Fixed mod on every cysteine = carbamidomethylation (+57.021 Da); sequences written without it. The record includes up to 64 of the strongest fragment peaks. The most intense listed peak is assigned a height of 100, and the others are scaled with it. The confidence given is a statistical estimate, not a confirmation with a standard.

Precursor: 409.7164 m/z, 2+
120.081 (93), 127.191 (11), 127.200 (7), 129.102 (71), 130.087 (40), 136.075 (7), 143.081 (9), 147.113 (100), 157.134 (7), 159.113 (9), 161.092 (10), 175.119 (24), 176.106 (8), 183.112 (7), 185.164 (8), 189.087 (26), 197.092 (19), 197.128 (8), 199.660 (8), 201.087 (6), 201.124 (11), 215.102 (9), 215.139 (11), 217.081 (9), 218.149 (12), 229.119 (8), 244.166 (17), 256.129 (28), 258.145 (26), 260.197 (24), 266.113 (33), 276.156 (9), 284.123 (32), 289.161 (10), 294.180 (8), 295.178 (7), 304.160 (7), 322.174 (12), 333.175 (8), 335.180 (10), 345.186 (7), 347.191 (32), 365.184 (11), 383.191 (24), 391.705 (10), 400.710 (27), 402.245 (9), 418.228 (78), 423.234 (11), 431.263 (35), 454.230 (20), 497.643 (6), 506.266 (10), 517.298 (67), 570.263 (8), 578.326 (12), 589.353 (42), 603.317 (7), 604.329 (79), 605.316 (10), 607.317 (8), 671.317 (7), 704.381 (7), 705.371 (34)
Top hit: [Acetyl]-ATSVAAEK - 99%
Molecular formula: C34H59N9O14
Matched intensity: 54%
Bond coverage: 7 of 7
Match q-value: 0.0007
Precursor neutral mass: 817.418 Da
Residues whose order the peaks leave open: none
Fragment ions: 147.113: y1, 276.156: y2, 347.191: y3, 418.228: y4, 517.298: y5, 604.329: y6, 705.371: y7, 215.102: b2, 129.102: y1-H2O, 130.087: y1-NH3, 258.145: y2-H2O, 197.092: b2-H2O, 284.123: b3-H2O, 383.191: b4-H2O, 454.230: b5-H2O, 400.710: prec-H2O^2+, 143.081: int. AA, 161.092: int. TS-CO, 189.087: int. TS, 201.087: int. AE

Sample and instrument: Proteolytic enzyme: trypsin. The spectra were recorded with HCD fragmentation.